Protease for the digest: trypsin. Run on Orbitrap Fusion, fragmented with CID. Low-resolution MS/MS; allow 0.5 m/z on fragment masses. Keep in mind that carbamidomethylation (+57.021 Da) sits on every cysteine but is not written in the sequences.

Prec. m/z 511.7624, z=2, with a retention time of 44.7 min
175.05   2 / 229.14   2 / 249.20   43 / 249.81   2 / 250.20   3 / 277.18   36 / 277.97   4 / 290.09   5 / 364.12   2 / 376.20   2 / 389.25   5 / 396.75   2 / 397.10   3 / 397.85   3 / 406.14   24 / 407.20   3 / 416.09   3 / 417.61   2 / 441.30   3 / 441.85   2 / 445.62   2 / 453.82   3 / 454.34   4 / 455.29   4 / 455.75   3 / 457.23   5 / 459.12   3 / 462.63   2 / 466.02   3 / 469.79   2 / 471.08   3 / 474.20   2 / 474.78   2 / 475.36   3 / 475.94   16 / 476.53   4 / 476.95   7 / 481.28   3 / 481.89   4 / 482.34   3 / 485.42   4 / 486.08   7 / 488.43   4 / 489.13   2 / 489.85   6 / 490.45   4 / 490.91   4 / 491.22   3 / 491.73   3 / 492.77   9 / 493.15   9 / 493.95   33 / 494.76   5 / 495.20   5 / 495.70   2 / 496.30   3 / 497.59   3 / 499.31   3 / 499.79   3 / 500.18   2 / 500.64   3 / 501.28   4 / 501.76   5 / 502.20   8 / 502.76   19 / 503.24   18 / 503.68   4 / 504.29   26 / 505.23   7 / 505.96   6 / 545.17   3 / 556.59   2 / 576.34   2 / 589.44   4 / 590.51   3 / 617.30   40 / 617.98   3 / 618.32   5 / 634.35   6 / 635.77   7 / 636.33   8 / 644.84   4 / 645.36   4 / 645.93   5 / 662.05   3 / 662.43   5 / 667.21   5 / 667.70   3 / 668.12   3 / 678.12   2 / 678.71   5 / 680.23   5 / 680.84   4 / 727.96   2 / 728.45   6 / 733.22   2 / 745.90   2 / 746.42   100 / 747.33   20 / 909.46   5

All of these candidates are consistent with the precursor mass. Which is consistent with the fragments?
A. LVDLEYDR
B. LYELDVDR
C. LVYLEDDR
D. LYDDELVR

B, i.e. LYELDVDR.

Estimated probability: 99%
Annotation:
ion	m/z
y1	175.05
y2	290.09
y3	389.25
y4	504.29
y5	617.30
y6	746.42
y7	909.46
b2	277.18
b3	406.14
b5	634.35
b4-18	501.28
a2	249.20
precursor-18(2+)	502.76
b3+i	407.20
y4+i	505.23
y6+i	747.33